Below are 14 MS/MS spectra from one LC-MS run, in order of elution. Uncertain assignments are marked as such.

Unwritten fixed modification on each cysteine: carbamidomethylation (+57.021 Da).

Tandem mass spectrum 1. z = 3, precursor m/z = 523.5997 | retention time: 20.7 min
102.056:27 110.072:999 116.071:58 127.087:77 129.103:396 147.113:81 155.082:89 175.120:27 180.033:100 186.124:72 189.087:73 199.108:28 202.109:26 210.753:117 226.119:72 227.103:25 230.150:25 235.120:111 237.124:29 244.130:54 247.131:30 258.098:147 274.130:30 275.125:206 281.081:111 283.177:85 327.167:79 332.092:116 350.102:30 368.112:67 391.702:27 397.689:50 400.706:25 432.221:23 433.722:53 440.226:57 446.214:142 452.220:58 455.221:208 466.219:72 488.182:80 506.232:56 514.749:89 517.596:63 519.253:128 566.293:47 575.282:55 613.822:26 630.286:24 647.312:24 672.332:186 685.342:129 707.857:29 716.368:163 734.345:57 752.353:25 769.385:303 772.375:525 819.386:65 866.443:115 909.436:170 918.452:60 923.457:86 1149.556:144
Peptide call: HPGKPQ[Deamidated]GPPPQEGNK
Probability correct: 0.99
Close rivals: -
Modified residues: deamidation on Q6
Assigned peaks: 102.056 [immonium E] | 110.072 [immonium H] | 127.087 [internal PG-CO] | 129.103 [y1-H2O] | 147.113 [y1] | 155.082 [internal PG] | 186.124 [internal GK] | 199.108 [internal PQ[Deamidated]-CO] | 202.109 [b4-NH3++] | 226.119 [internal PQ] | 227.103 [internal PQ[Deamidated]] | 235.120 [b2] | 244.130 [y2-NH3] | 274.130 [b3-H2O] | 283.177 [internal PGK] | 391.702 [b8-H2O++] | 400.706 [b8++] | 433.722 [y8++] | 440.226 [b9-H2O++] | 517.596 [precursor-H2O+++] | 566.293 [internal PGKPQ[Deamidated]G] | 575.282 [y5] | 672.332 [y6] | 685.342 [b7-H2O] | 707.857 [y14-NH3++] | 716.368 [y14++] | 752.353 [y7-NH3] | 769.385 [y7] | 866.443 [y8] | 923.457 [y9] | 1149.556 [y11]

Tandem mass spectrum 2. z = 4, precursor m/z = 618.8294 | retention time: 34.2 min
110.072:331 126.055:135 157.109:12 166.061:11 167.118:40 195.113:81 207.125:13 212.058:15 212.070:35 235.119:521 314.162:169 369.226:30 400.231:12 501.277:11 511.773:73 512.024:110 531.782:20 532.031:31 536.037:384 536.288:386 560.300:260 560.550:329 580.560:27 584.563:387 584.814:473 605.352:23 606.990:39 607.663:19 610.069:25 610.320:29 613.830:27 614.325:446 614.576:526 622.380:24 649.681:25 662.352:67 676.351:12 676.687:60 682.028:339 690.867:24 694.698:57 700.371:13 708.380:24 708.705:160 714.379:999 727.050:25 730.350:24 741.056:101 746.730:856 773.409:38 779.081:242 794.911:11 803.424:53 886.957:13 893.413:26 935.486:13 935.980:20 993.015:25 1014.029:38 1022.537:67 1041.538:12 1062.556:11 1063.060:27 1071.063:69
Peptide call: HPPPPQGRPQGPPQQGGHPRPPR
Probability correct: 0.99
Close rivals: -
Modified residues: none
Assigned peaks: 110.072 [immonium H] | 157.109 [y1-H2O] | 167.118 [internal PP-CO] | 195.113 [internal PP] | 207.125 [a2] | 235.119 [b2] | 314.162 [b3-H2O] | 369.226 [y3] | 501.277 [y9++] | 536.037 [y20++++] | 536.288 [y20++++ iso1] | 560.300 [y21++++] | 560.550 [y21++++ iso1] | 584.563 [y22++++] | 584.814 [y22++++ iso1] | 605.352 [y5-NH3] | 606.990 [y17+++] | 613.830 [y11++] | 614.325 [precursor-H2O++++] | 614.576 [precursor-NH3++++] | 622.380 [y5] | 649.681 [y18+++] | 662.352 [y12++] | 682.028 [y19+++] | 690.867 [y13++] | 714.379 [y20+++] | 746.730 [y21+++] | 779.081 [y22+++] | 794.911 [y15-NH3++] | 803.424 [y15++] | 1014.029 [y19-NH3++] | 1022.537 [y19++] | 1062.556 [y20-NH3++] | 1063.060 [y20-NH3++ iso1] | 1071.063 [y20++]

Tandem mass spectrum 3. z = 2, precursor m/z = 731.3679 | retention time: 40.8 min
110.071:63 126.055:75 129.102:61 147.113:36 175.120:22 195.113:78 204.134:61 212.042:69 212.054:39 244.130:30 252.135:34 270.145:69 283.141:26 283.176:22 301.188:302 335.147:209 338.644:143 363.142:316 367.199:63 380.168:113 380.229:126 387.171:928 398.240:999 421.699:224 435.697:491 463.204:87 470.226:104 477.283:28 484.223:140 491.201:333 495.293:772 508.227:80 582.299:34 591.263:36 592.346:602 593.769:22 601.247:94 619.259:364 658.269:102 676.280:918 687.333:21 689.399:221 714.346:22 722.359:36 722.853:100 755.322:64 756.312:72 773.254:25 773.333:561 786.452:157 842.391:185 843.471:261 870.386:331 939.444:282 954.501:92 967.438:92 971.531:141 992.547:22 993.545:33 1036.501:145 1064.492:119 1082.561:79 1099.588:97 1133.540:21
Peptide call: [Gln->pyro-Glu]-QGGHQQGPPPPPPGK
Probability correct: 0.99
Close rivals: -
Modified residues: cyclisation to pyroglutamate on the N-terminus
Assigned peaks: 110.071 [immonium H] | 129.102 [y1-H2O] | 147.113 [y1] | 195.113 [internal PP] | 204.134 [y2] | 252.135 [internal GPP] | 283.141 [internal QGP] | 283.176 [y3-H2O] | 301.188 [y3] | 335.147 [a4] | 338.644 [b7++] | 363.142 [b4] | 380.168 [internal GGHQ] | 380.229 [y4-H2O] | 387.171 [b8++] | 398.240 [y4] | 435.697 [b9++] | 463.204 [a5] | 484.223 [b10++] | 491.201 [b5] | 495.293 [y5] | 591.263 [a6] | 592.346 [y6] | 601.247 [b6-H2O] | 619.259 [b6] | 658.269 [b7-H2O] | 676.280 [b7] | 689.399 [y7] | 722.359 [precursor-H2O++] | 722.853 [precursor-NH3++] | 755.322 [b8-H2O] | 756.312 [b8-NH3] | 773.333 [b8] | 786.452 [y8] | 842.391 [a9] | 843.471 [y9] | 870.386 [b9] | 939.444 [a10] | 954.501 [y10-NH3] | 967.438 [b10] | 971.531 [y10] | 1036.501 [a11] | 1064.492 [b11] | 1082.561 [y11-NH3] | 1099.588 [y11]

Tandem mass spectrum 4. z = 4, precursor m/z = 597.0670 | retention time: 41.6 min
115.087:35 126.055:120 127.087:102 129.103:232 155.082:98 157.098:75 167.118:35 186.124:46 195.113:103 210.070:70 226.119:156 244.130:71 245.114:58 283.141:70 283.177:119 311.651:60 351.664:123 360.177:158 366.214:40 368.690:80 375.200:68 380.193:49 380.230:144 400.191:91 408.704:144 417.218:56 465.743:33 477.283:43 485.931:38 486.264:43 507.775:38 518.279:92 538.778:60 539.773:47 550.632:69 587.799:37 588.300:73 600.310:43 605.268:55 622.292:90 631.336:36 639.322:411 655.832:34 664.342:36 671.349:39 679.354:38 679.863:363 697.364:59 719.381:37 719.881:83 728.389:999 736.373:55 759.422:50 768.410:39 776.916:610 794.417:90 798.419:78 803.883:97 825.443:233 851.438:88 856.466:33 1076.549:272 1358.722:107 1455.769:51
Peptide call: GGNKPQGPPPPPGKPQGPPPQGGNK
Probability correct: 0.99
Close rivals: -
Modified residues: none
Assigned peaks: 127.087 [internal GP-CO] | 129.103 [y1-H2O] | 155.082 [internal GP] | 167.118 [internal PP-CO] | 186.124 [internal GK] | 195.113 [internal PP] | 226.119 [internal PQ] | 244.130 [y2-NH3] | 283.141 [b6-NH3++] | 283.177 [internal PGK] | 311.651 [b7-NH3++] | 360.177 [b8-NH3++] | 368.690 [b8++] | 375.200 [y4] | 380.193 [internal PQGP] | 380.230 [internal PPGK] | 408.704 [b9-NH3++] | 417.218 [b9++] | 465.743 [b10++] | 477.283 [internal PPPGK] | 485.931 [y15+++] | 486.264 [y15+++ iso1] | 518.279 [y16+++] | 538.778 [y11++] | 550.632 [y17+++] | 600.310 [y6] | 622.292 [b7-NH3] | 631.336 [y13++] | 639.322 [b7] | 671.349 [y14-NH3++] | 679.863 [y14++] | 697.364 [y7] | 719.881 [y15-NH3++] | 728.389 [y15++] | 736.373 [b8] | 776.916 [y16++] | 794.417 [y8] | 825.443 [y17++] | 851.438 [y9] | 1076.549 [y11] | 1358.722 [y14] | 1455.769 [y15]

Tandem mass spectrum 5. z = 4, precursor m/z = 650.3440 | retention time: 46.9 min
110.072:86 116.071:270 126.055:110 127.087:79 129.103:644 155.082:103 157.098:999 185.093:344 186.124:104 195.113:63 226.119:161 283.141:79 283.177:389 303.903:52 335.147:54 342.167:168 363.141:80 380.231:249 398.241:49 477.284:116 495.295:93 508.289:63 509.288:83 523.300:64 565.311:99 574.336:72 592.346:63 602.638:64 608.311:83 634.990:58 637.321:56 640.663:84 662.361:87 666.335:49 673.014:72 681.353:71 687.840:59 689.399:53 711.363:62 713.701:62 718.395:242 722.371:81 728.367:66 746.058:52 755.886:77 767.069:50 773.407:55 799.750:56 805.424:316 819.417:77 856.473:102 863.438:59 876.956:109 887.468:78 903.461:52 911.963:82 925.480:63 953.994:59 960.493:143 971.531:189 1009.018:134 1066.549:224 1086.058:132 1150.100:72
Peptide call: SPPGKPQGPPQQEGNKPQGPPPPGKP
Probability correct: 0.90
Close rivals: -
Modified residues: none
Assigned peaks: 116.071 [y1] | 127.087 [internal PG-CO] | 155.082 [internal PG] | 157.098 [a2] | 185.093 [b2] | 186.124 [internal GK] | 195.113 [internal PP] | 226.119 [internal PQ] | 283.141 [internal PQG] | 283.177 [y3-H2O] | 380.231 [y4-H2O] | 398.241 [y4] | 477.284 [internal PPGKP] | 495.295 [y5] | 508.289 [internal PGKPQ] | 565.311 [internal PGKPQG] | 574.336 [internal PPPPGK] | 592.346 [y6] | 637.321 [b19+++] | 689.399 [y7] | 711.363 [y21+++] | 755.886 [y15-NH3++] | 805.424 [y24+++] | 819.417 [y16-H2O++] | 876.956 [y17++] | 925.480 [y18++] | 953.994 [y19++] | 971.531 [y10] | 1009.018 [y20-H2O++] | 1066.549 [y21++] | 1150.100 [y23-H2O++]

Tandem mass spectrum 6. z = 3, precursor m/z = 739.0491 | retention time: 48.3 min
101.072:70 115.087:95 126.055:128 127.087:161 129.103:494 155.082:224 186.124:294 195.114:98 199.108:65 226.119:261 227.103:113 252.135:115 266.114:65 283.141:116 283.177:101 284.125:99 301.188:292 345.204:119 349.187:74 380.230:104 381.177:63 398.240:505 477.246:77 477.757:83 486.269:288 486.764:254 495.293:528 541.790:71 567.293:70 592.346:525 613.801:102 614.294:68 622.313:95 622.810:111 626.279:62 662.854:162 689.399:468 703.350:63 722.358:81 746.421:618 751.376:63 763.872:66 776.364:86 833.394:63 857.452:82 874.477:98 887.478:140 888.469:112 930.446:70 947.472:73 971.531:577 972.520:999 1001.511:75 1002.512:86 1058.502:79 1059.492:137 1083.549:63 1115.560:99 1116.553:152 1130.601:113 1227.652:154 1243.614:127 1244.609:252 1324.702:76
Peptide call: GKPQGPPPQGGNQ[Deamidated]PQGPPPPPGK
Probability correct: 0.45
Close rivals: GKPQGPPPQGGN[Deamidated]QPQGPPPPPGK (0.30); GKPQGPPPQGGNQPQ[Deamidated]GPPPPPGK (0.10); GKPQ[Deamidated]GPPPQGGNQPQGPPPPPGK (0.05)
Assigned peaks under the best match: 101.072 [immonium Q] | 127.087 [internal GP-CO] | 129.103 [y1-H2O] | 155.082 [internal GP] | 186.124 [b2] | 195.114 [internal PP] | 199.108 [internal Q[Deamidated]P-CO] | 226.119 [b5-NH3++] | 227.103 [internal Q[Deamidated]P] | 252.135 [internal GPP] | 283.141 [internal PQG] | 283.177 [b3] | 301.188 [y3] | 345.204 [y7++] | 349.187 [internal GPPP] | 380.230 [y4-H2O] | 398.240 [y4] | 477.246 [internal PQGPP] | 477.757 [y10-NH3++] | 486.269 [y10++] | 495.293 [y5] | 592.346 [y6] | 613.801 [b13-H2O++] | 614.294 [b13-NH3++] | 622.810 [b13++] | 689.399 [y7] | 746.421 [y8] | 763.872 [b16++] | 857.452 [y9-NH3] | 874.477 [y9] | 887.478 [b9] | 971.531 [y10] | 1001.511 [b11] | 1002.512 [b11 iso1] | 1083.549 [y11-NH3] | 1115.560 [b12] | 1244.609 [b13]

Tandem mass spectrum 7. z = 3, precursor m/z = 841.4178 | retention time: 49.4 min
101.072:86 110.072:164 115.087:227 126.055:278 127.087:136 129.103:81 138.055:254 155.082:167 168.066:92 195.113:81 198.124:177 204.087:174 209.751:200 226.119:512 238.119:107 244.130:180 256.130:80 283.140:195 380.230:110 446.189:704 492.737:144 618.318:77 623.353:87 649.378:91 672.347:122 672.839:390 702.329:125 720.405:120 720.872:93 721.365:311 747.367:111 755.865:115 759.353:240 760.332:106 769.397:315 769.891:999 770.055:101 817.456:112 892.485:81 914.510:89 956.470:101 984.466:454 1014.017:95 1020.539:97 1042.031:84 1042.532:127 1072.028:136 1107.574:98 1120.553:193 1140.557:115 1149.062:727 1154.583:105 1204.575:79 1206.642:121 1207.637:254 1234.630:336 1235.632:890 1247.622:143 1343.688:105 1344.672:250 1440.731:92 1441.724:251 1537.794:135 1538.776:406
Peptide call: PQGPPQQGGHPPPPQGRPQGPPQQ[Deamidated]G
Probability correct: 0.30
Close rivals: PQGPPQQGGHPPPPQGRPQ[Deamidated]GPPQQG (0.20); PQGPPQQGGHPPPPQGRPQGPPQ[Deamidated]QG (0.20); PQGPPQQGGHPPPPQ[Deamidated]GRPQGPPQQG (0.15)
Assigned peaks under the best match: 101.072 [immonium Q] | 110.072 [immonium H] | 127.087 [internal GP-CO] | 155.082 [internal GP] | 195.113 [internal PP] | 198.124 [a2] | 226.119 [b2] | 283.140 [b3] | 492.737 [b10++] | 672.839 [y13++] | 721.365 [y14++] | 747.367 [y22+++] | 769.891 [y15++] | 956.470 [a10] | 984.466 [b10] | 1072.028 [y21++] | 1120.553 [y22++] | 1140.557 [y23-NH3++] | 1149.062 [y23++] | 1204.575 [y24-NH3++] | 1247.622 [y12] | 1344.672 [y13] | 1441.724 [y14] | 1538.776 [y15]

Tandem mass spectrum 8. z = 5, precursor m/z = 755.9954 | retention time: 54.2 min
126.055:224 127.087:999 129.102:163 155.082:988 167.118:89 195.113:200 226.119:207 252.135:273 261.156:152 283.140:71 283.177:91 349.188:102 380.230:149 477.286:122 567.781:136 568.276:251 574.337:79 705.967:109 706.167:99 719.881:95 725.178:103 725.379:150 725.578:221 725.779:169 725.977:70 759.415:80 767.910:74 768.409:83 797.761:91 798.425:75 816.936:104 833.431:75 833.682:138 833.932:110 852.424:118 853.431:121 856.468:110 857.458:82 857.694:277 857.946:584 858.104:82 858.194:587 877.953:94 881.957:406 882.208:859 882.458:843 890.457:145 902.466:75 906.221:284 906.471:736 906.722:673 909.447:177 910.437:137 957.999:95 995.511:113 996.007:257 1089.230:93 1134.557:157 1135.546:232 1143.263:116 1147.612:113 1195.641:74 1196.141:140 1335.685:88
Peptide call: GPPPPPGKPQGPPPQGGNKPQGPPPPGKPQ[Deamidated]GPPPQGDNK
Probability correct: 0.35
Close rivals: GPPPPPGKPQGPPPQGGNKPQ[Deamidated]GPPPPGKPQGPPPQGDNK (0.30); GPPPPPGKPQGPPPQGGNKPQGPPPPGKPQGPPPQGDNK selected as M+1 (0.10); GPPPPPGKPQGPPPQGGN[Deamidated]KPQGPPPPGKPQGPPPQGDNK (0.05); none of these (0.20)
Assigned peaks under the best match: 127.087 [a2] | 129.102 [y1-H2O] | 155.082 [b2] | 252.135 [b3] | 261.156 [y2] | 283.140 [internal PQG] | 283.177 [internal PGK] | 349.188 [b4] | 380.230 [internal PPGK] | 477.286 [internal PPPGK] | 568.276 [y11++] | 574.337 [internal PPPPGK] | 725.178 [y37^5] | 725.379 [y37^5 iso1] | 725.578 [y37^5 iso2] | 725.779 [y37^5 iso3] | 852.424 [y8] | 853.431 [y8 iso1] | 858.104 [y26+++] | 890.457 [y27+++] | 909.447 [y9] | 996.007 [y20++] | 1135.546 [y11] | 1143.263 [y35+++]

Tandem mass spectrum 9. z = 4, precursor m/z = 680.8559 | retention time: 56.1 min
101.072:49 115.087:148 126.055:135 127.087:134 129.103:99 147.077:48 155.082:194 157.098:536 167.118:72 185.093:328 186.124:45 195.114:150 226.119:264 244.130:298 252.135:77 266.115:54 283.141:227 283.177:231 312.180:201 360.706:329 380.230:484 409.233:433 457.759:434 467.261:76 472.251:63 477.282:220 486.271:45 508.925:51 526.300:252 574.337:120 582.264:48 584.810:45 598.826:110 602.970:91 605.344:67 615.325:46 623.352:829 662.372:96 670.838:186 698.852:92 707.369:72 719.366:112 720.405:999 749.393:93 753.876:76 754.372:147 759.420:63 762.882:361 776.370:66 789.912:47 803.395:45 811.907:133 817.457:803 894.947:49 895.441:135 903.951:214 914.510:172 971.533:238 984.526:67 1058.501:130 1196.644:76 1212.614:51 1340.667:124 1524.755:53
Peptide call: SPPGKPQGPPPQGGNQPQGPPPPPGKPQ
Probability correct: 0.99
Close rivals: -
Modified residues: none
Assigned peaks: 101.072 [immonium Q] | 127.087 [internal PG-CO] | 147.077 [y1] | 155.082 [internal PG] | 157.098 [a2] | 167.118 [internal PP-CO] | 185.093 [b2] | 186.124 [internal GK] | 195.114 [internal PP] | 226.119 [y2-H2O] | 244.130 [y2] | 252.135 [internal PPG] | 283.141 [internal PQG] | 283.177 [internal PGK] | 312.180 [y6++] | 360.706 [y7++] | 380.230 [internal PPGK] | 409.233 [y8++] | 457.759 [y9++] | 467.261 [b5] | 472.251 [b10++] | 477.282 [internal PPGKP] | 486.271 [y10++] | 526.300 [y5] | 574.337 [internal PPPPGK] | 582.264 [internal PQGGNQ] | 584.810 [b12++] | 598.826 [y12++] | 605.344 [internal PPGKPQ] | 623.352 [y6] | 698.852 [b15++] | 720.405 [y7] | 749.393 [b8] | 753.876 [b16-H2O++] | 754.372 [b16-NH3++] | 762.882 [b16++] | 817.457 [y8] | 894.947 [b19-H2O++] | 895.441 [b19-NH3++] | 903.951 [b19++] | 914.510 [y9] | 971.533 [y10] | 1196.644 [y12] | 1524.755 [b16]

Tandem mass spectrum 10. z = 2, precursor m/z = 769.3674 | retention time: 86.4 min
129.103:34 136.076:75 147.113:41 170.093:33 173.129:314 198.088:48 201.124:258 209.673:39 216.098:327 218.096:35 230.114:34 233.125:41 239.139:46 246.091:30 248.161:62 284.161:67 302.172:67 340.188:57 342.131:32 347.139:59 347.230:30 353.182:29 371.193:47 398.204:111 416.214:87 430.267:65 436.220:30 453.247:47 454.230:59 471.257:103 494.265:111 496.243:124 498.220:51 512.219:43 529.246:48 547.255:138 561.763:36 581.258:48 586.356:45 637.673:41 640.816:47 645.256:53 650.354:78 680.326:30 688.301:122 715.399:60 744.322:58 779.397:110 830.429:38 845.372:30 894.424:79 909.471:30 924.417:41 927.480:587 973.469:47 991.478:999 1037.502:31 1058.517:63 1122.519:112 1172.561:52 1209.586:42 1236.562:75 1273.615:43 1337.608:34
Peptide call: SLTNMPDEGVM[Oxidation]VTK
Probability correct: 0.99
Close rivals: -
Modified residues: oxidation on M11
Assigned peaks: 129.103 [y1-H2O] | 147.113 [y1] | 173.129 [a2] | 198.088 [internal TN-H2O] | 201.124 [b2] | 216.098 [internal TN] | 218.096 [internal NM-CO] | 246.091 [internal NM] | 248.161 [y2] | 284.161 [b3-H2O] | 302.172 [b3] | 342.131 [internal PDE] | 347.139 [internal TNM] | 347.230 [y3] | 398.204 [b4-H2O] | 416.214 [b4] | 430.267 [y4-CH4SO] | 494.265 [y4] | 496.243 [y9++] | 498.220 [internal PDEGV] | 529.246 [b5-H2O] | 547.255 [b5] | 561.763 [y10++] | 586.356 [y6-CH4SO] | 645.256 [internal PDEGVM[Oxidation]] | 650.354 [y6] | 715.399 [y7-CH4SO] | 779.397 [y7] | 830.429 [y8-CH4SO] | 894.424 [y8] | 927.480 [y9-CH4SO] | 973.469 [y9-H2O] | 991.478 [y9] | 1058.517 [y10-CH4SO] | 1122.519 [y10] | 1172.561 [y11-CH4SO] | 1236.562 [y11] | 1273.615 [y12-CH4SO] | 1337.608 [y12]

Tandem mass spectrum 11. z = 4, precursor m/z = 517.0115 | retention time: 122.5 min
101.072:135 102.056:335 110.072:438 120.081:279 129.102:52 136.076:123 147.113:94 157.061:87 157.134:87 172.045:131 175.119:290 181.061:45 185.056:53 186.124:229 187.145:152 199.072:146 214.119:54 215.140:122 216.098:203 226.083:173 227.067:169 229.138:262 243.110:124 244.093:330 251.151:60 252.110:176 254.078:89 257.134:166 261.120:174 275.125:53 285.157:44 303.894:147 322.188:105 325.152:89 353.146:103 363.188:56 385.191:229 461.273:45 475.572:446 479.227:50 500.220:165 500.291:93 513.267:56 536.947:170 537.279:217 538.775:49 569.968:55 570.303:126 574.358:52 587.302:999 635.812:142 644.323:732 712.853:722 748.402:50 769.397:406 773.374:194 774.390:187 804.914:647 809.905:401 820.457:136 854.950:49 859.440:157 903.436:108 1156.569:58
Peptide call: NENVAIHNPFRPWWER
Probability correct: 0.99
Close rivals: -
Modified residues: none
Assigned peaks: 102.056 [immonium E] | 110.072 [immonium H] | 120.081 [immonium F] | 175.119 [y1] | 186.124 [internal NV-CO] | 214.119 [internal NV] | 216.098 [a2] | 226.083 [b2-H2O] | 227.067 [b2-NH3] | 244.093 [b2] | 251.151 [internal IH] | 252.110 [internal HN] | 285.157 [internal NVA] | 322.188 [internal AIH] | 475.572 [y10+++] | 513.267 [y11+++] | 536.947 [y12+++] | 537.279 [y12+++ iso1] | 538.775 [y7++] | 569.968 [y13+++] | 587.302 [y8++] | 635.812 [y9-NH3++] | 644.323 [y9++] | 712.853 [y10++] | 769.397 [y11++] | 773.374 [y5] | 804.914 [y12++] | 1156.569 [y8-NH3]

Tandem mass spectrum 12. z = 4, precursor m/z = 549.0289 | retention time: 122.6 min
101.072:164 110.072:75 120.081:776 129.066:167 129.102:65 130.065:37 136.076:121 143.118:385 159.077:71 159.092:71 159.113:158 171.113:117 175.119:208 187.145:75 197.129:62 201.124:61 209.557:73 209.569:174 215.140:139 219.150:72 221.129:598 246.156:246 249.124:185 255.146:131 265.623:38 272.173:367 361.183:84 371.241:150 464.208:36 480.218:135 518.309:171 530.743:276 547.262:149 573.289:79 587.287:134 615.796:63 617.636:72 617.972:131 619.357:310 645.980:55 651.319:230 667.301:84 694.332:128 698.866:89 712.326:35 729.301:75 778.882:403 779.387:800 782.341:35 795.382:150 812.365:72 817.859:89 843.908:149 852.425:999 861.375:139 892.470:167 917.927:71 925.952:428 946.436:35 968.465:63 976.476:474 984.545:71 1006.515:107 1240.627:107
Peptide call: [Carbamyl]-VVTFFCRPHNICTFVPR
Probability correct: 0.99
Close rivals: -
Modified residues: carbamylation on the N-terminus
Assigned peaks: 110.072 [immonium H] | 120.081 [immonium F] | 175.119 [y1] | 197.129 [internal VP] | 201.124 [internal VT] | 221.129 [internal TF-CO] | 249.124 [internal TF] | 255.146 [y2-NH3] | 272.173 [y2] | 371.241 [y3] | 464.208 [internal FCR] | 518.309 [y4] | 617.636 [y14+++] | 617.972 [y14+++ iso1] | 619.357 [y5] | 651.319 [b10++] | 698.866 [y11++] | 778.882 [y12++] | 779.387 [y6] | 843.908 [y13-NH3++] | 852.425 [y13++] | 892.470 [y7] | 925.952 [y14++] | 976.476 [y15++] | 1006.515 [y8] | 1240.627 [y10]

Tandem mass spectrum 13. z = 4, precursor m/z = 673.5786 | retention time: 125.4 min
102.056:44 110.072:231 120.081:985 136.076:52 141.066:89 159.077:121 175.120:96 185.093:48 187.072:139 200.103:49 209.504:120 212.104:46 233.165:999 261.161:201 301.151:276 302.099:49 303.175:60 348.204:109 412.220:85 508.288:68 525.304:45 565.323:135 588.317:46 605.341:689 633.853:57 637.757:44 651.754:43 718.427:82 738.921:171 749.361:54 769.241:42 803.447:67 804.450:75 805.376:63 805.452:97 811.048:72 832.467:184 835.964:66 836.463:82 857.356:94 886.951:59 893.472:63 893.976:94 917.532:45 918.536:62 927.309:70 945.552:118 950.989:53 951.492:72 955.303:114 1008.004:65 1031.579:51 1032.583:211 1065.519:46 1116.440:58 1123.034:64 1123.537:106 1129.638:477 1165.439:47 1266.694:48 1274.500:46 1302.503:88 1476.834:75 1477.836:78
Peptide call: FIGEDDNDDGHPLHPSLNIPYGIR
Probability correct: 0.99
Close rivals: -
Modified residues: none
Assigned peaks: 102.056 [immonium E] | 110.072 [immonium H] | 120.081 [immonium F] | 136.076 [immonium Y] | 159.077 [internal GE-CO] | 175.120 [y1] | 185.093 [internal PS] | 187.072 [internal GE] | 233.165 [a2] | 261.161 [b2] | 302.099 [internal GED] | 303.175 [y5++] | 348.204 [internal HPL] | 412.220 [internal PSLN] | 508.288 [y4] | 525.304 [internal PSLNI] | 565.323 [y10++] | 588.317 [y5-NH3] | 605.341 [y5] | 633.853 [y11++] | 718.427 [y6] | 738.921 [y13++] | 811.048 [y22+++] | 832.467 [y7] | 835.964 [y15++] | 836.463 [y15++ iso1] | 893.472 [y16++] | 893.976 [y16++ iso1] | 945.552 [y8] | 950.989 [y17++] | 951.492 [y17++ iso1] | 1008.004 [y18++] | 1032.583 [y9] | 1065.519 [y19++] | 1123.034 [y20++] | 1123.537 [y20++ iso1] | 1129.638 [y10] | 1266.694 [y11] | 1476.834 [y13] | 1477.836 [y13 iso1]

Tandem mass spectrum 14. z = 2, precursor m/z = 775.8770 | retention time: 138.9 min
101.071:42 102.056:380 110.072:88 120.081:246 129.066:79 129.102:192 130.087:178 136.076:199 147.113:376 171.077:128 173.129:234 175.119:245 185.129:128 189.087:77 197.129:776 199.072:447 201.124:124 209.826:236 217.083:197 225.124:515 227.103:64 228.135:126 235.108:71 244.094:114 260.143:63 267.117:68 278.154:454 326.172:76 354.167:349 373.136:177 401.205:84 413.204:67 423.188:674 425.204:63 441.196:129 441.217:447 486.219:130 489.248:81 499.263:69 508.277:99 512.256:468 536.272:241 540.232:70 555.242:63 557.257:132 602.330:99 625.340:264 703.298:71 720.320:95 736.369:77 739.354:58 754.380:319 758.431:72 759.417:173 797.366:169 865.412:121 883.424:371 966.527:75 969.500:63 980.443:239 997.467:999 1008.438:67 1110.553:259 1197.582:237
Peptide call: [Gln->pyro-Glu]-QIESLNEELAYMK
Probability correct: 0.99
Close rivals: -
Modified residues: cyclisation to pyroglutamate on the N-terminus
Assigned peaks: 101.071 [immonium Q] | 102.056 [immonium E] | 129.102 [y1-H2O] | 130.087 [y1-NH3] | 136.076 [immonium Y] | 147.113 [y1] | 173.129 [internal SL-CO] | 185.129 [internal LA] | 189.087 [internal ES-CO] | 197.129 [a2] | 199.072 [internal ES-H2O] | 201.124 [internal SL] | 217.083 [internal ES] | 225.124 [b2] | 228.135 [internal LN] | 235.108 [internal AY] | 244.094 [internal NE] | 260.143 [y2-H2O] | 278.154 [y2] | 326.172 [a3] | 354.167 [b3] | 373.136 [internal NEE] | 413.204 [a4] | 423.188 [b4-H2O] | 441.196 [b4] | 441.217 [y3] | 486.219 [internal LNEE] | 512.256 [y4] | 536.272 [b5-H2O] | 625.340 [y5] | 736.369 [y6-H2O] | 754.380 [y6] | 797.366 [b7] | 865.412 [y7-H2O] | 883.424 [y7] | 980.443 [y8-NH3] | 997.467 [y8] | 1197.582 [y10]

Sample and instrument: Taxonomy: Homo sapiens. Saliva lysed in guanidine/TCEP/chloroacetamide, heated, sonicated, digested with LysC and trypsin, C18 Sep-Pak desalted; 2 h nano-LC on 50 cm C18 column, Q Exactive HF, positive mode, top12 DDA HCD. Conditions of this sample: material: stimulated saliva; extract: LysC and trypsin digest; method: nano-LC C18 reversed phase, Q Exactive HF, top12 DDA HCD. Fragmented using HCD.